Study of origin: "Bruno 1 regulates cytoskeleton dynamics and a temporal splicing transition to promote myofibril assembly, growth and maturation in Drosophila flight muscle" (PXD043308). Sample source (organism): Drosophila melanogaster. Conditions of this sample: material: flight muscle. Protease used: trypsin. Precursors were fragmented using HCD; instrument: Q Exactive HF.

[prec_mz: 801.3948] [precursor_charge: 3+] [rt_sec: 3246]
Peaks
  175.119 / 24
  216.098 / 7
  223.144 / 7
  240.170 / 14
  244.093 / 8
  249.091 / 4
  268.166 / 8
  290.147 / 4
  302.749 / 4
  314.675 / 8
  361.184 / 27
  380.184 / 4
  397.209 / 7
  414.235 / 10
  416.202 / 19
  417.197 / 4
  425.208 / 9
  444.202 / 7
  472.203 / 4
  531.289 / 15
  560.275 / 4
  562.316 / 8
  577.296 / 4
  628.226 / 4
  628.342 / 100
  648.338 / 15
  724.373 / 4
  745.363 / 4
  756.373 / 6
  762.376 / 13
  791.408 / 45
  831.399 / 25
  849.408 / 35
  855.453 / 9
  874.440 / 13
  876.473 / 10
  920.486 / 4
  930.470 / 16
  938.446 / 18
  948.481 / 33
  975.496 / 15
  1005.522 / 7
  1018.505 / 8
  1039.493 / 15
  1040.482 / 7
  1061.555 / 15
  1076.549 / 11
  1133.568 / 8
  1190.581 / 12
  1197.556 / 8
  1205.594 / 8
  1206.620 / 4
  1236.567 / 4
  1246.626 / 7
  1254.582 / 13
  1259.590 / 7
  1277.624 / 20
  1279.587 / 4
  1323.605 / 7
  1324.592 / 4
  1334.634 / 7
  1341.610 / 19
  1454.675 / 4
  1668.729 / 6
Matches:
- [+57.0215]-KDLYANSVLSGGTTM[+15.9949]YPGIADR: toss-up
- K[+57.0215]DLYANSVLSGGTTM[+15.9949]YPGIADR: long shot
The doubt is over which residue is modified.
Marked peaks (best match):
mz,ion
628.342,y6
791.408,y7
849.408,b7
948.481,b8
361.184,y3
831.399,b7-H2O
175.119,y1
1341.610,y13
416.202,b7-H2O 2+
938.446,y8
930.470,b8-H2O
1061.555,b9
1039.493,y9
531.289,y5
975.496,y9-CH4SO
648.338,b5
762.376,b6
874.440,y8-CH4SO
1254.582,y12
1190.581,y12-CH4SO
414.235,b3
425.208,b7 2+
268.166,internal-PGI
1197.556,y11
314.675,y6 2+
216.098,internal-GGT
397.209,b3-NH3
1323.605,y13-H2O
745.363,b6-NH3
560.275,b4-NH3
920.486,a8
1236.567,y12-H2O
290.147,y2
1324.592,y13-NH3
577.296,b4
249.091,internal-TM[+15.9949]